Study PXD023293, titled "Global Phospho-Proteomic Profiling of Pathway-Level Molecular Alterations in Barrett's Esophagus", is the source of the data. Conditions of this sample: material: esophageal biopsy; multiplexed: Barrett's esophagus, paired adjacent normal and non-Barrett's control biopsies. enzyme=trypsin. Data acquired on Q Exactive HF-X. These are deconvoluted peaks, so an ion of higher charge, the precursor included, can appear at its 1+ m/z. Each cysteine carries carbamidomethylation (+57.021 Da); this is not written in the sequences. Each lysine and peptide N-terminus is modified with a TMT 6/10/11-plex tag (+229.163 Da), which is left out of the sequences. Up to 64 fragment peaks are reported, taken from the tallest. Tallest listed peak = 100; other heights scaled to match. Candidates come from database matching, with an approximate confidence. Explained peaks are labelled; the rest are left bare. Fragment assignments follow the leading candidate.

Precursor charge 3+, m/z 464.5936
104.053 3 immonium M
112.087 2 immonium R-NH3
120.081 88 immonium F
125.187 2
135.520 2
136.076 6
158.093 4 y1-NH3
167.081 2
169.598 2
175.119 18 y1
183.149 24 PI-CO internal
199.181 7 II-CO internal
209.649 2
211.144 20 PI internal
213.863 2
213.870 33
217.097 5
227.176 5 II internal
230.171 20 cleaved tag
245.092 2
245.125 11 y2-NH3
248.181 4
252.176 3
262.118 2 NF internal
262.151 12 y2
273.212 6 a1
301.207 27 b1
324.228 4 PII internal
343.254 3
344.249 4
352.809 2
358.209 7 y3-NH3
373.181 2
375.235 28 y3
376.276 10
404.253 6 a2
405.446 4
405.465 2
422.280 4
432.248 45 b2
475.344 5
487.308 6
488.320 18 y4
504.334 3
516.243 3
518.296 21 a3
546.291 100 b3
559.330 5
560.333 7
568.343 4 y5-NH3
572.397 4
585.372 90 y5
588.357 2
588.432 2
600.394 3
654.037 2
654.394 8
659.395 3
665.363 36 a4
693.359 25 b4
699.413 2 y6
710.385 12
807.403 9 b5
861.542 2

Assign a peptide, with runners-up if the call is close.
AMNFNPIISR - 0.99

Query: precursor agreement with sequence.
The computed m/z is 464.5937; the error is therefore -0.3 ppm.

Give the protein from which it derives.
NAD(P)H dehydrogenase [quinone] 1 (NQO1, P15559), residues 44 to 53.

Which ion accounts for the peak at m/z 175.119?
The ion y1 gives the peak at m/z 175.119; it corresponds to the last residue (R), charge 1+.